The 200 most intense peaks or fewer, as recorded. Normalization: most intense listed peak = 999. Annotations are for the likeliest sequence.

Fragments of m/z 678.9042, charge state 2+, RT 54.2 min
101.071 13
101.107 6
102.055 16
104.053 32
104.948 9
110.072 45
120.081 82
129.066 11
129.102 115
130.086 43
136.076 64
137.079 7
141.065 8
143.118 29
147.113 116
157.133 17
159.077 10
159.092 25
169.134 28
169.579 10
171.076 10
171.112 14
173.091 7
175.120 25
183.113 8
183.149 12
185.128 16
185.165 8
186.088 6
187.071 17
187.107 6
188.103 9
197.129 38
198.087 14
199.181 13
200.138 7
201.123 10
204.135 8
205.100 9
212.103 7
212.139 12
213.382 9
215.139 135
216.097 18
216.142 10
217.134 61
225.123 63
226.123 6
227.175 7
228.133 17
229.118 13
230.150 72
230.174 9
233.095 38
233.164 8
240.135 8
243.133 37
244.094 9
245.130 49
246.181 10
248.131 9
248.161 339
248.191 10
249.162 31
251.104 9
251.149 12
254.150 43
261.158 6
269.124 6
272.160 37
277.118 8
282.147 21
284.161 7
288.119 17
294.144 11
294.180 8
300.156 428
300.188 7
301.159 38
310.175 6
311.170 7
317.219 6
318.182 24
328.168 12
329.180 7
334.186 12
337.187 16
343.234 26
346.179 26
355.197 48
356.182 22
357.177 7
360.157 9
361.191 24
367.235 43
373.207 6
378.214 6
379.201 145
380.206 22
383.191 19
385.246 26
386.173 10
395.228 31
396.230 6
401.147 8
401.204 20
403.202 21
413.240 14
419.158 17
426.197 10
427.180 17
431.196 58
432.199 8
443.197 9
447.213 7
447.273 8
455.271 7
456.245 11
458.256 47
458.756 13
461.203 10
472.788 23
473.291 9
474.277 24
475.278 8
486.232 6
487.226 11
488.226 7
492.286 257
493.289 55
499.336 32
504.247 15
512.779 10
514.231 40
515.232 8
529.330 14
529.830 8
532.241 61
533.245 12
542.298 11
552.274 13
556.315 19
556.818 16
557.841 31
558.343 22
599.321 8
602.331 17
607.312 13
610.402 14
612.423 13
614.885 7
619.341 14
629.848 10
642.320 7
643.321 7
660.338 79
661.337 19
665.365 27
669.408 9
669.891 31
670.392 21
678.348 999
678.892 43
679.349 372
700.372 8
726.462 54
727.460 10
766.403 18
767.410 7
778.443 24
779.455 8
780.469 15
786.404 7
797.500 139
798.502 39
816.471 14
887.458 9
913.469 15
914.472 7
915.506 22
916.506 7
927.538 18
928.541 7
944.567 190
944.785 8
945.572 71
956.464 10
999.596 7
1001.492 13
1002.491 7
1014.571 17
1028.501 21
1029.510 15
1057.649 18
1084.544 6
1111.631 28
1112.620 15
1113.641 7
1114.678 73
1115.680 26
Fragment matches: 147.11: y1; 246.18: y2; 343.23: y3; 499.34: y4; 612.42: y5; 726.46: y6; 797.50: y7; 944.57: y8; 472.79: y8 2+; 1057.65: y9; 529.33: y9 2+; 1114.68: y10; 557.84: y10 2+; 243.13: b2; 300.16: b3; 413.24: b4; 1014.57: b9; 1111.63: b10; 556.32: b10 2+; 129.10: y1-H2O; 130.09: y1-NH3; 780.47: y7-NH3; 927.54: y8-NH3; 225.12: b2-H2O; 282.15: b3-H2O; 395.23: b4-H2O; 542.30: b5-H2O; 102.06: a1; 215.14: a2; 272.16: a3; 385.25: a4; 143.12: LG-CO internal; 169.13: PV-CO internal; 171.11: LG internal; 186.09: AN internal; 197.13: PV internal; 200.14: NI-CO internal; 228.13: NI internal; 233.16: LF-CO internal; 261.16: LF internal; 318.18: GLF internal; 455.27: ANIR internal; 101.11: imm(K); 120.08: imm(F); 216.14: a2 isotope; 301.16: b3 isotope; 396.23: b4-H2O isotope; 473.29: y8 2+ isotope; 529.83: y9 2+ isotope; 556.82: b10 2+ isotope; 558.34: y10 2+ isotope; 727.46: y6 isotope; 798.50: y7 isotope; 928.54: y8-NH3 isotope; 945.57: y8 isotope; 1115.68: y10 isotope
Peptide candidates:
1) ELGLFANIRPVK: 0.99
Formula: C63H105N17O16
Calculated monoisotopic mass: 1355.7925 Da
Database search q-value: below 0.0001
Observed mass: 1355.794 Da
Residues the ladder does not order: E1-L2

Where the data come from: The sample analysed here came from Maribacter sp. MAR_2009_72. Sample details: strain: MAR_2009_72 (DSM 29384); material: cells; medium: HaHa_100V with 0.3 g/L casamino acids; treatment: galactose; dose: 2 g/L; time: harvest at OD600 0.25. The protein sample was treated with trypsin for digestion. Instrument used: Q Exactive HF. Fragmentation used: HCD.